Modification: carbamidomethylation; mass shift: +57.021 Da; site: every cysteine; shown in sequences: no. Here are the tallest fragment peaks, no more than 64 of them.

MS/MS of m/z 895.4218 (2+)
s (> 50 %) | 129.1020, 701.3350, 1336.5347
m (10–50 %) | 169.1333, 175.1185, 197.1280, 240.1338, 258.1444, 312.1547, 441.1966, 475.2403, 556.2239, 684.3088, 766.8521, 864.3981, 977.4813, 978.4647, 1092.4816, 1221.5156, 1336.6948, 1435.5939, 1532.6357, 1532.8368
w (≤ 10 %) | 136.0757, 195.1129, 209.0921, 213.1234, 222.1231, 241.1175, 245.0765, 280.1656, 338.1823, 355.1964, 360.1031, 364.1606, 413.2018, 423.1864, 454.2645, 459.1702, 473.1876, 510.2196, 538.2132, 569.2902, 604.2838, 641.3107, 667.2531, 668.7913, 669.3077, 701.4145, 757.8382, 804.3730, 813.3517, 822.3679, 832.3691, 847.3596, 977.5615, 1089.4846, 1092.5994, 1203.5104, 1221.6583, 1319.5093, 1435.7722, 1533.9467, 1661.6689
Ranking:
* KEPVDEDLYPEHYR 99%
Modified residues: none; Monoisotopic mass: 1788.8319 Da; Cleavages seen: 11 of 13; Measured neutral mass: 1788.829 Da; Order not fixed by the main ion series: K1-E2, E6-D7
Fragment annotation: Y immonium at 136.0757, int(PV-CO) at 169.1333, y1 at 175.1185, int(PV) at 197.1280, b2-H2O at 240.1338, b2-NH3 at 241.1175, int(DE) at 245.0765, b2 at 258.1444, int(PVD) at 312.1547, y2 at 338.1823, b3 at 355.1964, int(DED) at 360.1031, int(PEH) at 364.1606, int(EPVD) at 441.1966, b4 at 454.2645, int(VDED) at 459.1702, int(DEDL) at 473.1876, y3 at 475.2403, int(PVDED) at 556.2239, b5 at 569.2902, y4 at 604.2838, y10^2 at 668.7913, int(PVDEDL) at 669.3077, y5-NH3 at 684.3088, y5 at 701.3350, y12^2 at 766.8521, y13-H2O^2 at 822.3679, y6 at 864.3981, y7 at 977.4813

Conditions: The biological source of the sample is Homo sapiens. Recorded for this sample: clinical group: histologically normal; time: adult; material: CD8+ T cells; extract: basic reversed-phase peptide fractionation; method: basic reversed-phase fractionation, LTQ Orbitrap Elite; fraction: 17. The protease used was trypsin. The spectra were recorded with HCD fragmentation.